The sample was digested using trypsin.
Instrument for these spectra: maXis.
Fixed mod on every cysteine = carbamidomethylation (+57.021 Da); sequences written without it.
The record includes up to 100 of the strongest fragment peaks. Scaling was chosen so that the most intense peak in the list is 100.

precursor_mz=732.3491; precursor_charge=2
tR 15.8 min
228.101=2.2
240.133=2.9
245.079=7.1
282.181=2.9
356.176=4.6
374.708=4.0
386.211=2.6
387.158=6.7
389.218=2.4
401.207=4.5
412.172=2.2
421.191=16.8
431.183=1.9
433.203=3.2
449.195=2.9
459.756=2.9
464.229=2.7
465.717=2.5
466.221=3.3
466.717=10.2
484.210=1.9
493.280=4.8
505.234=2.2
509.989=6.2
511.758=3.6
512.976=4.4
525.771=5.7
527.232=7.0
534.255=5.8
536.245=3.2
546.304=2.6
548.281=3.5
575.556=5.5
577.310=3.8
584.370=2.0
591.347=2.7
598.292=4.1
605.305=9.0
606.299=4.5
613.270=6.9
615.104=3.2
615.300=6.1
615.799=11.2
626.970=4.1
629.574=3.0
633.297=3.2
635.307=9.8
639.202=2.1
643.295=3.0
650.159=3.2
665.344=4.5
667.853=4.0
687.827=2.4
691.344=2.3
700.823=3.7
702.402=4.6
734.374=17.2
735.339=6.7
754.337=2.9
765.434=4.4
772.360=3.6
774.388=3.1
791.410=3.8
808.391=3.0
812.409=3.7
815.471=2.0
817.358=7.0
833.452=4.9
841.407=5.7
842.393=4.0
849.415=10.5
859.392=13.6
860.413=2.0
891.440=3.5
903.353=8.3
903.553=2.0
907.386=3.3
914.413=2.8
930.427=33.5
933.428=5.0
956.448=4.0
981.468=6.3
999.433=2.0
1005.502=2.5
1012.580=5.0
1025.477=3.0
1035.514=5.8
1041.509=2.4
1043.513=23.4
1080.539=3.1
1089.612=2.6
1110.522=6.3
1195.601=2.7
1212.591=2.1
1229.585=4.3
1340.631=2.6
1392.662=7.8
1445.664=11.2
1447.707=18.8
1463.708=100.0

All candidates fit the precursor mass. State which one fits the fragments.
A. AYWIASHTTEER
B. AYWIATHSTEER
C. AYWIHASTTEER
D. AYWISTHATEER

A

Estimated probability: 99%
Peak identities:
ion	m/z
y3	433.203
y4	534.255
y5	635.307
y6	772.360
y7	859.392
y8	930.427
y8(2+)	465.717
y9	1043.513
y10	1229.585
y10(2+)	615.300
y11	1392.662
b3	421.191
b5	605.305
y6-H2O	754.337
y10-H2O(2+)	606.299
y11-H2O(2+)	687.827
a5	577.310